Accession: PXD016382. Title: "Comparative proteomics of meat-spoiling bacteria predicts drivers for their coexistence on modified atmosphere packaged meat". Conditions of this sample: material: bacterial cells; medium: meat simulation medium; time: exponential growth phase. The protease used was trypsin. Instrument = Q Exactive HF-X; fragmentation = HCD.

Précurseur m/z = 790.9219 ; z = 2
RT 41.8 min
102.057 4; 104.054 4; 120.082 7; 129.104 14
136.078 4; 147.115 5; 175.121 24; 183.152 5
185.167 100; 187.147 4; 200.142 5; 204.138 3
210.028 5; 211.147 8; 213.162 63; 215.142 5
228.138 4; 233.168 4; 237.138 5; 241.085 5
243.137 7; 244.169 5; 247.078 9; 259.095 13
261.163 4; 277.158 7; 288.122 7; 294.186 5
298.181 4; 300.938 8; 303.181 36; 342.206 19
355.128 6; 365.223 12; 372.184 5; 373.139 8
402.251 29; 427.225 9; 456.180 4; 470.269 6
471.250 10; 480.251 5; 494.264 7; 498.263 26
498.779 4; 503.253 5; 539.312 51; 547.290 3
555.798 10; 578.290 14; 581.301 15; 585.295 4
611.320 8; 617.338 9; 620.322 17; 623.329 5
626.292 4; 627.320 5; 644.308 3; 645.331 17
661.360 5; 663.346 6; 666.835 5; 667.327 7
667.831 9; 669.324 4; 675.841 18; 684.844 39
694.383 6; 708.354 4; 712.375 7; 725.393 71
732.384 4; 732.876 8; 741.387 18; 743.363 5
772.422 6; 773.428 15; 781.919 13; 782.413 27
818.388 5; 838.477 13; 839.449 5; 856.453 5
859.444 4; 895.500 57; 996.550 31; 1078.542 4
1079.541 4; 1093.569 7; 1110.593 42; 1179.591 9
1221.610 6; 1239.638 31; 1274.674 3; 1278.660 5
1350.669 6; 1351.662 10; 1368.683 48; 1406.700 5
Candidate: VIEENTGIWHVQR (99%)
Modifications: none
Formula: C70H109N21O21
Precursor mass error: +11.7 ppm
Peak annotations: 102.057 Imm-E | 175.121 y1 | 185.167 a2 | 200.142 int. VQ-CO | 213.162 b2 | 215.142 int. IE-CO | 228.138 int. VQ | 237.138 int. HV | 241.085 int. EE-H2O | 243.137 int. IE | 259.095 int. EE | 303.181 y2 | 342.206 b3 | 355.128 int. EEN-H2O | 373.139 int. EEN | 402.251 y3 | 471.250 b4 | 498.779 y8 2+ | 539.312 y4 | 547.290 y9-NH3 2+ | 555.798 y9 2+ | 581.301 b10-H2O 2+ | 585.295 b5 | 611.320 y10-H2O 2+ | 620.322 y10 2+ | 675.841 y11-H2O 2+ | 684.844 y11 2+ | 725.393 y5 | 732.384 y12-H2O 2+ | 732.876 y12-NH3 2+ | 741.387 y12 2+ | 743.363 b7 | 781.919 precursor-H2O 2+ | 782.413 precursor-NH3 2+ | 838.477 y6 | 856.453 b8 | 895.500 y7 | 996.550 y8 | 1093.569 y9-NH3 | 1110.593 y9 | 1179.591 b10 | 1239.638 y10 | 1278.660 b11 | 1350.669 y11-H2O | 1351.662 y11-NH3 | 1368.683 y11